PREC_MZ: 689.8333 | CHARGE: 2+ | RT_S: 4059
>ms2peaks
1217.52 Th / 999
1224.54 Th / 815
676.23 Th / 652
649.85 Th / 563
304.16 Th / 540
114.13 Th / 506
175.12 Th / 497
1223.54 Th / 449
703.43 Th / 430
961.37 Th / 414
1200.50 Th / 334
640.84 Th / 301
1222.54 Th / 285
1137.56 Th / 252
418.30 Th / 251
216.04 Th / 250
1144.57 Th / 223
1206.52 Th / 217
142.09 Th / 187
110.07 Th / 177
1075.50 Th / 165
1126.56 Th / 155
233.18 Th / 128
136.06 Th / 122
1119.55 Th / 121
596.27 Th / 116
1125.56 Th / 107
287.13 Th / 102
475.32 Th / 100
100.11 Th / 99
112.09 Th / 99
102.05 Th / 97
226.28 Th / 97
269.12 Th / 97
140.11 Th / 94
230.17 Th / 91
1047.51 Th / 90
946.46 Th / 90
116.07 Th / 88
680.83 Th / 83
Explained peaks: 175.12: y1 +R; 304.16: y2 +E; 676.23: y4 +Y(ph)E; 961.37: y7 +GLD; 418.30: b1 +(tmtpro)-L; 475.32: b2 +G; 703.43: b4 +LD; 946.46: b5 +Y(ph); 1075.50: b6 +E; 287.13: y2-NH3; 1047.51: a6; 640.84: precursor-H3PO4++; 680.83: precursor-H2O++; 102.05: imm. E; 112.09: imm. R-NH3; 216.04: imm. Y(ph)
Proposed sequence: (tmtpro)-LGLDY(ph)EER, very high
Chemical formula: C51[13C]7H93N12[15N]2O22P | Calculated monoisotopic mass: 1377.6502 Da | Matched intensity: 40% | Bond coverage: 6 of 7 | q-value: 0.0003 | From protein: Prohibitin-2 (PHB2, Q99623) | Protein positions: 124-131 | Species: Homo sapiens

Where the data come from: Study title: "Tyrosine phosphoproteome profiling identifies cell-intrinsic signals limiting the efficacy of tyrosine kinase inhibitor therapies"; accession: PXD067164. The specimen is from Homo sapiens. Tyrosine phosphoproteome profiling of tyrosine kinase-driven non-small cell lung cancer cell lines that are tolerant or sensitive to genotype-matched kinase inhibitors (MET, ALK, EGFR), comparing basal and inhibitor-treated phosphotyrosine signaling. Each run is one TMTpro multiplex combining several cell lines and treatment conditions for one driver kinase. Recorded for this sample: material: cultured cancer cells; medium: RPMI-1640 with 10% FBS; extract: phosphotyrosine peptide immunoprecipitation then Fe-NTA enrichment. Proteins were subjected to digestion with trypsin. MS/MS on Orbitrap Exploris 480, fragmentation by HCD.